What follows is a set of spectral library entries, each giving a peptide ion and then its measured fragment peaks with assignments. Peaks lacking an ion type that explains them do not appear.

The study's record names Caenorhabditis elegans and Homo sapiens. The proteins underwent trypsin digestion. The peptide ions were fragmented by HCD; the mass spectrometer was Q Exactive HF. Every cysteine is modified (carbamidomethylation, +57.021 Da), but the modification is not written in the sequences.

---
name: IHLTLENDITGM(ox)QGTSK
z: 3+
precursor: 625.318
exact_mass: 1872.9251
moz: [129.1026, 130.0863, 131.0813, 141.0656, 147.1134, 159.0765, 187.1441, 197.1290, 215.1389, 223.1560, 230.0776, 234.1467, 243.1346, 251.1503, 269.1239, 287.1338, 335.1932, 341.1079, 352.1995, 359.1200, 364.2346, 381.1929, 392.2130, 413.1941, 447.2719, 465.2834, 468.7433, 502.2599, 503.2474, 520.2731, 550.3715, 560.3555, 578.3665, 603.3076, 660.3337, 667.3060, 689.3981, 707.4117, 724.3302, 761.3805, 807.3674, 821.4506, 825.3782, 919.4565, 936.4800]
intensity: [18.1, 13.0, 20.0, 6.5, 18.8, 18.7, 12.9, 12.4, 19.2, 13.6, 22.4, 15.0, 6.6, 100.0, 6.1, 6.7, 13.6, 9.5, 6.3, 9.6, 56.3, 9.9, 23.5, 10.3, 26.7, 33.4, 6.0, 6.4, 13.2, 16.2, 6.3, 20.3, 25.3, 8.6, 42.1, 11.5, 7.2, 35.7, 53.5, 71.8, 9.4, 10.9, 93.5, 11.9, 84.6]
annotation: ["y1-H2O", "y1-NH3", "internal-TG-CO", "internal-TG-H2O", "y1", "internal-TG", "internal-LT-CO", "internal-LT-H2O", "internal-LT", "a2", "internal-ND", "y2", "internal-LE", "b2", "internal-QGT-H2O", "internal-QGT", "y3", "internal-END-H2O", "internal-HLT", "internal-END", "b3", "y8-CH4SO²⁺", "y4", "y8²⁺", "b4-H2O", "b4", "b8²⁺", "y5-H2O", "y5-NH3", "y5", "a5", "b5-H2O", "b5", "y6-CH4SO", "y7-CH4SO", "y6", "b6-H2O", "b6", "y7", "y8-CH4SO", "y8-H2O", "b7", "y8", "b8-NH3", "b8"]
Match confidence: high, 99%